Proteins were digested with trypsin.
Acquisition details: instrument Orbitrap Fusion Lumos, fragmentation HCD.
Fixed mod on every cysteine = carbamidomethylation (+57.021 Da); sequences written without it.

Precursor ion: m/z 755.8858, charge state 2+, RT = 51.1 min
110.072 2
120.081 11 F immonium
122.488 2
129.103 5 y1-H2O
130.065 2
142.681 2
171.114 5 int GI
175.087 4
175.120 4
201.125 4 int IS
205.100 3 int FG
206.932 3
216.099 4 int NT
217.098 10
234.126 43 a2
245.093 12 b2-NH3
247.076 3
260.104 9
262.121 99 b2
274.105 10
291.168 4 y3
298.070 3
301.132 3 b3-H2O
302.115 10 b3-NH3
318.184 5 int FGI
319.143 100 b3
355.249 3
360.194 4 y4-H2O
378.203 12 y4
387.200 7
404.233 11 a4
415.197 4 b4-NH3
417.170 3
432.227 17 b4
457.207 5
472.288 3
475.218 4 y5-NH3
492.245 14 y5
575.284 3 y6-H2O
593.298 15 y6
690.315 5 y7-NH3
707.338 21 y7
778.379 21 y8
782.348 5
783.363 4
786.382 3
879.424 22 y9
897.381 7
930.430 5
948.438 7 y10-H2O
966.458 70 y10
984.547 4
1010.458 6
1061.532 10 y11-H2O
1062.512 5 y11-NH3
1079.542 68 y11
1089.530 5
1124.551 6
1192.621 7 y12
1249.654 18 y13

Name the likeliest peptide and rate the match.
NFGIISTANTNSSGK
Certainty: very high

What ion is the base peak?
The peak at m/z 319.143 is b3: the first 3 residues (NFG), charge 1+.